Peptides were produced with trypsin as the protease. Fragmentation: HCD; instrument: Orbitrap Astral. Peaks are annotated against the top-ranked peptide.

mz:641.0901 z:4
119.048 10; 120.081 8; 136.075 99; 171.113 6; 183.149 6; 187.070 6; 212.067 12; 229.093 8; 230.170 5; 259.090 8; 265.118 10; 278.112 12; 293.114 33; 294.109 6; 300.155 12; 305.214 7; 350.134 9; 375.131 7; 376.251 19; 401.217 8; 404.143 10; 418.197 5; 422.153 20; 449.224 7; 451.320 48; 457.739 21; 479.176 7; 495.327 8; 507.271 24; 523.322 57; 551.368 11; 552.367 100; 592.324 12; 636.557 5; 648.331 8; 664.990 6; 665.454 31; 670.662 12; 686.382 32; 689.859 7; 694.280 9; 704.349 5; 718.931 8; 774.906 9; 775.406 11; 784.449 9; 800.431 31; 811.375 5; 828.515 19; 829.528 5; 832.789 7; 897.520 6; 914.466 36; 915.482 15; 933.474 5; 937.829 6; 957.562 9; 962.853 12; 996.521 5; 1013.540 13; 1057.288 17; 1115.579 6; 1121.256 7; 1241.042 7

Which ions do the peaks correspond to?
y1 at 451.320, y2 at 552.367, y3 at 665.454, y4 at 828.515, y5 at 957.562, y8^2 at 689.859, y10^2 at 774.906, b1 at 376.251, b2 at 523.322, b3 at 686.382, b4 at 800.431, b5 at 914.466, b6 at 1013.540, b6-NH3 at 996.521, a2 at 495.327, int LG at 171.113, int GE at 187.070, int NN at 229.093, int EE at 259.090, int EY-CO at 265.118, int YN at 278.112, int EY at 293.114, int LGE at 300.155, int GEY at 350.134, int EYE-H2O at 404.143, int EYE at 422.153, int GEYE at 479.176, Imm-F at 120.081, Imm-Y at 136.075, cleaved tag at 305.214, y10^2 isotope at 775.406

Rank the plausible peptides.
#1 (+304.21)-AFYNNVLGEYEEYITK(+304.21)	secure, 99%

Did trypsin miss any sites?
None present.

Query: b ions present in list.
b1, b2, b3, b4, b5 and b6.

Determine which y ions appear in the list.
y1, y2, y3, y4, y5, y8 and y10.